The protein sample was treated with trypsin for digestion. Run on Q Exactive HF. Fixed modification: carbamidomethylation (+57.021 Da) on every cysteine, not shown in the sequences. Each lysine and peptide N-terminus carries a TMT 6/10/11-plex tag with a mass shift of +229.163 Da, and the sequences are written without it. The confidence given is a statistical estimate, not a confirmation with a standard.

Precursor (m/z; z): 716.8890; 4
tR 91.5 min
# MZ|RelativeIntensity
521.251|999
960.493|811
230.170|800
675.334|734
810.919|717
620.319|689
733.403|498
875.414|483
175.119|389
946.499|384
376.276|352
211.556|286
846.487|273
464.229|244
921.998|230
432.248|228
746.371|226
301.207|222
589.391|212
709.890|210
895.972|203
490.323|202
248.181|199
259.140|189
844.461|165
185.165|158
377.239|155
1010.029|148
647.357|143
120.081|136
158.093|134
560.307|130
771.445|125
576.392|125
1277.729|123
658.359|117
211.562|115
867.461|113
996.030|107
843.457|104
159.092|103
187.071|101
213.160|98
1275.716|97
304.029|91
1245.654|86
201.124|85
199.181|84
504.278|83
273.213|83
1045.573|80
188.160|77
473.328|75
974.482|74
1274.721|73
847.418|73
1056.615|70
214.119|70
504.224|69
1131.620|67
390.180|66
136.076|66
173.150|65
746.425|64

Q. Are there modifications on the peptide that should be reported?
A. Nope.

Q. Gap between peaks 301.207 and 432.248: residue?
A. Gap: 131.041 | Match: methionine (M) | Residue mass: 131.040

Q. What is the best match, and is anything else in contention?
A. AMQDAEVSKSDIGEVILVGGMTR (99%)

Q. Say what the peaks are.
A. [(158.093, "y1-NH3"), (175.119, "y1"), (185.165, "internal-VI-CO"), (187.071, "internal-DA"), (213.160, "internal-VI"), (214.119, "internal-VGG"), (230.170, "cleaved tag"), (259.140, "y2-NH3"), (273.213, "a1"), (301.207, "b1"), (390.180, "y3-NH3"), (432.248, "b2"), (464.229, "y4"), (504.224, "y5-NH3"), (521.251, "y5"), (560.307, "b3"), (620.319, "y6"), (647.357, "internal-SKSD"), (675.334, "b4"), (709.890, "b9^2"), (733.403, "y7"), (746.371, "b5"), (810.919, "b11^2"), (846.487, "y8"), (847.418, "a6"), (867.461, "b12^2"), (875.414, "b6"), (895.972, "b13^2"), (960.493, "b14^2"), (974.482, "b7"), (1010.029, "b15^2"), (1131.620, "y11")]

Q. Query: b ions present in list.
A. b1, b2, b3, b4, b5, b6, b7, b9, b11, b12, b13, b14 and b15.

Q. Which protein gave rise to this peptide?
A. Stress-70 protein, mitochondrial (Hspa9, P38647), residues 369 to 391.